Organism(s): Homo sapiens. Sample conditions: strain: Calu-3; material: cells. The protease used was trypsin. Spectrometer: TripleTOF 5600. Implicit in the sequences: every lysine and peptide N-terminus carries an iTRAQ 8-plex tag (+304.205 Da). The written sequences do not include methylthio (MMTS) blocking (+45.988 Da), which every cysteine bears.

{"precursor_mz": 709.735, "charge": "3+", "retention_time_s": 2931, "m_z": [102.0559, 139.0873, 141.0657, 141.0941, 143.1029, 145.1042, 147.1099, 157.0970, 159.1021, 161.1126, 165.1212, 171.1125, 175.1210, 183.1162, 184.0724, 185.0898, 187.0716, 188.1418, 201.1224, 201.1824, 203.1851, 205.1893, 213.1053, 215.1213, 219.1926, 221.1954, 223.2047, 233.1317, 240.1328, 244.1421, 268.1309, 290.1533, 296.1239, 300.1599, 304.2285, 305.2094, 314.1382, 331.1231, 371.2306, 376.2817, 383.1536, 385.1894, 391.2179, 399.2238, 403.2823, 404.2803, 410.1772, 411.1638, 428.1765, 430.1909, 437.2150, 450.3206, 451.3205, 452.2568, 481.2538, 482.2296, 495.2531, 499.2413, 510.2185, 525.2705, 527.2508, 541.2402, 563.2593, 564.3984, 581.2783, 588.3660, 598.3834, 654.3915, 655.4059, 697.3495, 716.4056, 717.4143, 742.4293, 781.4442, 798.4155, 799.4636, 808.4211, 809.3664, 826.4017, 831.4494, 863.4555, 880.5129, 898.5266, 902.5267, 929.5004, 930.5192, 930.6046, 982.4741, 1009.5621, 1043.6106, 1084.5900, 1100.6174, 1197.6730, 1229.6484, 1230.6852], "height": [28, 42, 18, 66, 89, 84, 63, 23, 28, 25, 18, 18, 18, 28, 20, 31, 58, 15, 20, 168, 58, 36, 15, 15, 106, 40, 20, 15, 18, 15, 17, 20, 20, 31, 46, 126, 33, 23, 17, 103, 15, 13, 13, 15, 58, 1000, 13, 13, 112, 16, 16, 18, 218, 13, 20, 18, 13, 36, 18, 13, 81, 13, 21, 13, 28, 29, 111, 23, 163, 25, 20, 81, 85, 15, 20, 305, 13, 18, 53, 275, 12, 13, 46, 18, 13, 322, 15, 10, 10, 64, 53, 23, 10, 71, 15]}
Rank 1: VPSENVLGEVGSGFK, 99%
Modified residues: only the fixed ones; Molecular formula: C81[13C]14H155N23[15N]2O29; Intensity explained: 64%; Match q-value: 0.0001; Neutral mass: 2126.183 Da
Matched peaks:
102.06  immonium E
157.10  internal VG
171.11  internal LG
185.09  internal PS
187.07  internal GE
305.21  whole tag
331.12  internal SEN
376.28  a(1)+
399.22  internal VLGE
404.28  b(1)+
428.18  internal PSEN
430.19  internal SENV
451.32  y(1)+
588.37  b(3)+
598.38  y(2)+
655.41  y(3)+
717.41  b(4)+
742.43  y(4)+
781.44  y(5)-H2O+
799.46  y(5)+
831.45  b(5)+
880.51  y(6)-H2O+
898.53  y(6)+
902.53  a(6)+
930.52  b(6)+
1009.56  y(7)-H2O+
1043.61  b(7)+
1084.59  y(8)+
1100.62  b(8)+
1197.67  y(9)+
1229.65  b(9)+